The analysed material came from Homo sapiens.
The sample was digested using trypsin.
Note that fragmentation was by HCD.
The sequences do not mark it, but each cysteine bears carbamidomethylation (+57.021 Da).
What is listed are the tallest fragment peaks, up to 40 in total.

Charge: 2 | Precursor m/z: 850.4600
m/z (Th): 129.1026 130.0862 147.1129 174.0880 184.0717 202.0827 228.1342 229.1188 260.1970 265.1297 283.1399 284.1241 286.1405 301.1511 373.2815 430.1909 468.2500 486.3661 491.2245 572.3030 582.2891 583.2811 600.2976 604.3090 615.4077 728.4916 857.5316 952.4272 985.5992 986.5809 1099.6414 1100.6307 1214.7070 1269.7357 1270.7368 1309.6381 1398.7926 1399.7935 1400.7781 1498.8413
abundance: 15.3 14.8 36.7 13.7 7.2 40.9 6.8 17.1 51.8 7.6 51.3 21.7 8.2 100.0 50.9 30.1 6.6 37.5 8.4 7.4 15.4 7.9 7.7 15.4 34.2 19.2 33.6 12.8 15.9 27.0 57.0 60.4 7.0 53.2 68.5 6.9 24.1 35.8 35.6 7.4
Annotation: 147.1129 = y1 +K, 260.1970 = y2 +I, 373.2815 = y3 +I, 486.3661 = y4 +I, 615.4077 = y5 +E, 728.4916 = y6 +I, 857.5316 = y7 +E, 986.5809 = y8 +Q[Deamidated], 1100.6307 = y9 +N, 1270.7368 = y11 +GL, 1498.8413 = y13 +VE, 202.0827 = b2 +NS, 301.1511 = b3 +V, 430.1909 = b4 +E, 600.2976 = b6 +GL, 129.1026 = y1-H2O, 130.0862 = y1-NH3, 184.0717 = b2-H2O, 283.1399 = b3-H2O, 284.1241 = b3-NH3, 582.2891 = b6-H2O, 1309.6381 = b12-H2O, 174.0880 = a2, 572.3030 = a6, 228.1342 = int LN, 229.1188 = int VE, 286.1405 = int VEG
Peptide: NSVEGLNQ[Deamidated]EIEIIIK
Probability correct: 55%
Could also be: NSVEGLN[Deamidated]QEIEIIIK (45%)
Protein's organism: Homo sapiens; Neutral mass: 1698.905 Da